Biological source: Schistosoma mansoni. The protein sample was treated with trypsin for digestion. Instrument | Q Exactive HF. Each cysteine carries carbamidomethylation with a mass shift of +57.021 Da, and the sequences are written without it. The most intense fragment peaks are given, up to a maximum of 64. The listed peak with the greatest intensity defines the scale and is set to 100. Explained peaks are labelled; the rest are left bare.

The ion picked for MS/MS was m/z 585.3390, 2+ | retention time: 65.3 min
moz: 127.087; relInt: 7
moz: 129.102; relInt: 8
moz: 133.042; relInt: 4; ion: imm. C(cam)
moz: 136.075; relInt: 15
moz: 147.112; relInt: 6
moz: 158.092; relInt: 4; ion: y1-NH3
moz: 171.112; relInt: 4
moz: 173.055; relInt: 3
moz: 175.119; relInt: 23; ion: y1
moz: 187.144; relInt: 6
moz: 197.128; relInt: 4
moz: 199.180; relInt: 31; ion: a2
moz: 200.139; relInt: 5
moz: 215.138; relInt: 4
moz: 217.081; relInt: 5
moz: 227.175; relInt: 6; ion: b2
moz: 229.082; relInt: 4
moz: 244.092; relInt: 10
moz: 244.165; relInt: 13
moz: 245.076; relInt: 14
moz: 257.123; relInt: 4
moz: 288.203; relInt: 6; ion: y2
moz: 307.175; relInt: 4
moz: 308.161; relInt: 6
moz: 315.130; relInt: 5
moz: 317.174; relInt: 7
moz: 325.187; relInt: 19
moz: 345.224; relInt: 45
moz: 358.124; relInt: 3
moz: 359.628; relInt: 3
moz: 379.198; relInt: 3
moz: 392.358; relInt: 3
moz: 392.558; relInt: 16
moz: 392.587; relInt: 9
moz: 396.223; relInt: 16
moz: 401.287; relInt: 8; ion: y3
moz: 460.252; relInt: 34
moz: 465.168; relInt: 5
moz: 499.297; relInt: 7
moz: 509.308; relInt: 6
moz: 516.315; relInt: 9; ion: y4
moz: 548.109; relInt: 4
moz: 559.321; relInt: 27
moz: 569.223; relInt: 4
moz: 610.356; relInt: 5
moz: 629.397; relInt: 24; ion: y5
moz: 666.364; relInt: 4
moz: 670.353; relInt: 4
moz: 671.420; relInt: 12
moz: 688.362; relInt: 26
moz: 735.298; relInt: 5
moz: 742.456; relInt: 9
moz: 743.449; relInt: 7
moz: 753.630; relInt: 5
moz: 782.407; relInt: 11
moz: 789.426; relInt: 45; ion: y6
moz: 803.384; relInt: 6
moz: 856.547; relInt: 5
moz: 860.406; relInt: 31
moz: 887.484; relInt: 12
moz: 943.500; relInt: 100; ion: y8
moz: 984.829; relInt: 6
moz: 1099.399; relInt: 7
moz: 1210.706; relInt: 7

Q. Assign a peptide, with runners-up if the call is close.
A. LLGPCLDILR
ID confidence: confident, 99%
Probably co-isolated: NPIALTGDLGDEVDGLR, charge 3, m/z 585.63; its peaks: b3 325.19, y3 345.22, b4 396.22, y4 460.25, b5 509.31, y5 559.32, b6 610.36, y6 688.36, b8 782.41, y7 803.38, y8 860.41